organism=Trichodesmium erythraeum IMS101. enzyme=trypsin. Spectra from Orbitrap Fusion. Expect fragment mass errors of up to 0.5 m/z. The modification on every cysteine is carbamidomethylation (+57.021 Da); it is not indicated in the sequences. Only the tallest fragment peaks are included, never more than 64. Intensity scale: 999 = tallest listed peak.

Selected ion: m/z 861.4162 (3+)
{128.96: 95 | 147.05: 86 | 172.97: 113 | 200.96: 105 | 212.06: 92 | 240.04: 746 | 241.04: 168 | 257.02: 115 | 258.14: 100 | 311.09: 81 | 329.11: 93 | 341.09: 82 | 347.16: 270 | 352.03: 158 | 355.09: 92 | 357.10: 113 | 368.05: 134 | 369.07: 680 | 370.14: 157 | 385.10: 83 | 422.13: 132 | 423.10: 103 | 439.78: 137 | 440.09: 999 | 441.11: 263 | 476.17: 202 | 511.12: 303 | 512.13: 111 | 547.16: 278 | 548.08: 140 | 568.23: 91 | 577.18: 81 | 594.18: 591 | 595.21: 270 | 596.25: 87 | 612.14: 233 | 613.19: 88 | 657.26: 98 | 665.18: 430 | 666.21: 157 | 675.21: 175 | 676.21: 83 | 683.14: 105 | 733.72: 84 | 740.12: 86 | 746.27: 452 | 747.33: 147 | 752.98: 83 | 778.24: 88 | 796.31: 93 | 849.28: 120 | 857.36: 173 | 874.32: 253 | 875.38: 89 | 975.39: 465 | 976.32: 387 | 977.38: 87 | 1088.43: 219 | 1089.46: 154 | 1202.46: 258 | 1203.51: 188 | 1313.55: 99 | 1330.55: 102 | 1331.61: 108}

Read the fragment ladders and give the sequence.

The precursor ion at m/z 861.4162 carries charge 3+, so its neutral mass is 2581.227 Da.

Stepping through the y ions from the C-terminus, beginning from water plus a proton (19.018):
y1 147.05: +128.03 = K/Q
y3 347.16: +200.11 = perhaps A + E, or L/I + S, or T + V (order unknown)
y4 476.17: +129.01 = E
y5 547.16: +70.99 = A
y6 675.21: +128.05 = K/Q
y7 746.27: +71.06 = A
y8 874.32: +128.05 = K/Q
y9 975.39: +101.07 = T
y10 1088.43: +113.04 = L/I
y11 1202.46: +114.03 = N
y12 1330.55: +128.09 = K/Q
Delta (MH+ - last y): 1251.68 = a gap (residues unknown)

b ladder, starting at 1.007 for a proton, read from the N-terminus:
b? 240.04: +239.03 = a gap (residues unknown)
b? 369.07: +129.03 = E
b? 440.09: +71.02 = A
b? 511.12: +71.03 = A
b? 612.14: +101.02 = T
b? 683.14: +71.00 = A
b? 796.31: +113.17 = L/I

From b 796.31, y 1330.55 and the neutral mass: 456.38 = a gap (residues unknown)

Sequence with mass gaps: <239.03>EAATAL<456.38>(K/Q)NLT(K/Q)A(K/Q)AE<200.11>(K/Q). Read L as L or I.

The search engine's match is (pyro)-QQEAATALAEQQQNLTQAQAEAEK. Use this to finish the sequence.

- (pyro)-QQ: calculated 239.091, observed 239.03
- AEQQ: calculated 456.197, observed 456.38
- AE: calculated 200.080, observed 200.11
Whole peptide: calculated 2581.226 Da, measured 2581.227.

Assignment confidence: 99%
Peak annotations:
128.96: y1-H2O+
147.05: y1+
212.06: a2+
240.04: b2+
329.11: y3-H2O+
341.09: a3+
347.16: y3+
352.03: b3-NH3+
369.07: b3+
370.14: b3+ M+1
422.13: b4-H2O+
440.09: b4+
441.11: b4+ M+1
476.17: y4+
511.12: b5+
512.13: b5+ M+1
547.16: y5+
594.18: b6-H2O+
595.21: b6-H2O+ M+1
612.14: b6+
613.19: b6+ M+1
665.18: b7-H2O+
675.21: y6+
676.21: y6+ M+1
683.14: b7+
746.27: y7+
747.33: y7+ M+1
778.24: b8-H2O+
796.31: b8+
849.28: b9-H2O+ or y15-H2O++
874.32: y8+
875.38: y8+ M+1
975.39: y9+
1088.43: y10+
1089.46: y10+ M+1
1202.46: y11+
1203.51: y11+ M+1
1313.55: y12-NH3+
1330.55: y12+